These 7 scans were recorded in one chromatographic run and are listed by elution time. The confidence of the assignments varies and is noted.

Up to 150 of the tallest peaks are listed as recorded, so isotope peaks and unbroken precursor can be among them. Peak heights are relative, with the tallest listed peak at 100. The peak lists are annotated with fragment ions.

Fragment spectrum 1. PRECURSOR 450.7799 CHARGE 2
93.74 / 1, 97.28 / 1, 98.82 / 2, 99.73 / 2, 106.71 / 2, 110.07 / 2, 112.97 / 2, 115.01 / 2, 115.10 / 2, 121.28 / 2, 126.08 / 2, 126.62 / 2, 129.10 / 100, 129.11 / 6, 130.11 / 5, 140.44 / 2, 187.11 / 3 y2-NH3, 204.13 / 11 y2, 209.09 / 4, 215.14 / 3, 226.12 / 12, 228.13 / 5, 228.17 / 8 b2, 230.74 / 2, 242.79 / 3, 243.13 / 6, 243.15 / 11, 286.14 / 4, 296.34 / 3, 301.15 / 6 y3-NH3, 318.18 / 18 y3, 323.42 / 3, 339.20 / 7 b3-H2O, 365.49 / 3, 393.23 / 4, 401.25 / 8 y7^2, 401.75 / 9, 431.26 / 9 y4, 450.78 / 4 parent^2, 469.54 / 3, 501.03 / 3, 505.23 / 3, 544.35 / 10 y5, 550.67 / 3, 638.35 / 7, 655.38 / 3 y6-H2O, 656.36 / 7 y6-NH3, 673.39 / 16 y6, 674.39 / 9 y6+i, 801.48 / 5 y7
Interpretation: VKELINKG, high
Modifications: none | Order not fixed by the main ion series: K7-G8

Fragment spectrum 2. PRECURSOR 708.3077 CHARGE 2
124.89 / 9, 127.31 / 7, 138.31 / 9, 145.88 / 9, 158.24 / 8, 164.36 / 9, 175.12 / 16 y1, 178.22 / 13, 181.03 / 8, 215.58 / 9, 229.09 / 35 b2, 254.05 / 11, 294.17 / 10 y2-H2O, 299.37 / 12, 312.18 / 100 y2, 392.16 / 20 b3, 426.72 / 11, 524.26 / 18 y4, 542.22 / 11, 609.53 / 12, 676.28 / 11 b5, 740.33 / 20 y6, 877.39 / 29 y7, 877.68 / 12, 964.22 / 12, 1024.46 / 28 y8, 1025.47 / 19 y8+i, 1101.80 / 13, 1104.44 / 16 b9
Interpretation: NNYFHSEPDHR, high
Modifications: none | Order not fixed by the main ion series: S6-E7, P8-D9

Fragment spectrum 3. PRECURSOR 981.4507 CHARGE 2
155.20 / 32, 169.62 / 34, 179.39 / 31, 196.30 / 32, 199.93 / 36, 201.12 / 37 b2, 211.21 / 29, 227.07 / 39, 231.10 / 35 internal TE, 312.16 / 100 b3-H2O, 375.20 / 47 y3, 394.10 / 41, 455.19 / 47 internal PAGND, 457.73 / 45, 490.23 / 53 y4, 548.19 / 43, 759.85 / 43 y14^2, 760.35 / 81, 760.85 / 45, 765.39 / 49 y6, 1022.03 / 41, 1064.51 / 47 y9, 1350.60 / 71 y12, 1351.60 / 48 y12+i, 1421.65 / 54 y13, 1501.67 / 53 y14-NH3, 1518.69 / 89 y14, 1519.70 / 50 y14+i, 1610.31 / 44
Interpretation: VTENPAGNDNQGFKDNNK, fairly high
Modifications: none | Order not fixed by the main ion series: V1-T2, E3-N4, G7-D9, N10-G12, F13-K14, N16-K18

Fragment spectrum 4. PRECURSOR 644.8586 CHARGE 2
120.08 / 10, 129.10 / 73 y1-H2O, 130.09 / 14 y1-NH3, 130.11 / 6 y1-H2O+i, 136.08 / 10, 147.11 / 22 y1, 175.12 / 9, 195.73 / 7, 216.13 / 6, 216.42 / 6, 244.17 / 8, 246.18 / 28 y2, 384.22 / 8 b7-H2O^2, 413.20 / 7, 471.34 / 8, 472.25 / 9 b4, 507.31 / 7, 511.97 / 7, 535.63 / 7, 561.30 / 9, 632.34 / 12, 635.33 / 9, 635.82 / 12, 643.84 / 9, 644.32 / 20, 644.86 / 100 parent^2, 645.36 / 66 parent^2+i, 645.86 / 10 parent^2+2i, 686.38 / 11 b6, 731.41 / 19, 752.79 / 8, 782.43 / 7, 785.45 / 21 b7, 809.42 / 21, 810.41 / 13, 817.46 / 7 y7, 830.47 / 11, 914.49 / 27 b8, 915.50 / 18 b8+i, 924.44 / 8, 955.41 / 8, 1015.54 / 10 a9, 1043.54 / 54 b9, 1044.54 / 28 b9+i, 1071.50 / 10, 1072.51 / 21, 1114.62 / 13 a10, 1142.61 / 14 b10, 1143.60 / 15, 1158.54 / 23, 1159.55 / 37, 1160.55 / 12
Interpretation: RSIDLTVEEVK, high
Modifications: none | Order not fixed by the main ion series: R1-D4, L5-T6

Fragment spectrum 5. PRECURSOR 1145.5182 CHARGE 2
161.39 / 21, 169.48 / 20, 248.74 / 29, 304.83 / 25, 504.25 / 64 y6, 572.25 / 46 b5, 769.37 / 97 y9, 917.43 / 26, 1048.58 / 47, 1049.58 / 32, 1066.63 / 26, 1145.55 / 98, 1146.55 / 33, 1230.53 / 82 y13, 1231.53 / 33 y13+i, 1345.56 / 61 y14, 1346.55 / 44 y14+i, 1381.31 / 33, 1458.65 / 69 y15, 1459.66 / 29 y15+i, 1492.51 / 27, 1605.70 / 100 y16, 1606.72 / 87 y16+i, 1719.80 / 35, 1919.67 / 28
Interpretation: TNNNQLFLDTNMDAGHGGASGR, fairly high
Modifications: none | Order not fixed by the main ion series: T1-Q5, T10-D13, A14-H16, G17-R22

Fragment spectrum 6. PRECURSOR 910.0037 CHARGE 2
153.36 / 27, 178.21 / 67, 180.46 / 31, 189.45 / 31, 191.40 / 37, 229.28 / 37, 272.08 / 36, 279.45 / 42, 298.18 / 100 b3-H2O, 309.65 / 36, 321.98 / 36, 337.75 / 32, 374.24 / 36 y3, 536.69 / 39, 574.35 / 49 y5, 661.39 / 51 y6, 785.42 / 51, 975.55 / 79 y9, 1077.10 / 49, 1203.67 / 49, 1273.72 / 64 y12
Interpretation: LTTMVANINSLSSLNIK, fairly high
Modifications: none | Order not fixed by the main ion series: L1-V5, A6-I8, N9-L11, S13-L14, N15-K17

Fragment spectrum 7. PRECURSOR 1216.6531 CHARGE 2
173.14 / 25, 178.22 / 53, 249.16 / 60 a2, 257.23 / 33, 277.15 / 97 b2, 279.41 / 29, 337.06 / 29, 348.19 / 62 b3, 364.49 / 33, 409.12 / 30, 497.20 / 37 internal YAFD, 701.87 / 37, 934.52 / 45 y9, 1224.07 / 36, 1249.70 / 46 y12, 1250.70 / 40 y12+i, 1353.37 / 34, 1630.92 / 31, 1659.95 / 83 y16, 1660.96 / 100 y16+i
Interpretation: LYAFDYPLSLTTLSNLASTTIK, low

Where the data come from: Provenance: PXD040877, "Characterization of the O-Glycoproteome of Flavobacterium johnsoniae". Taxonomy: Flavobacterium johnsoniae UW101. Recorded for this sample: strain: UW101; extract: SDS-PAGE gel bands, trypsin digest. Enzymatic digestion was performed using trypsin. Tandem mass spectra were obtained on Orbitrap Fusion Lumos.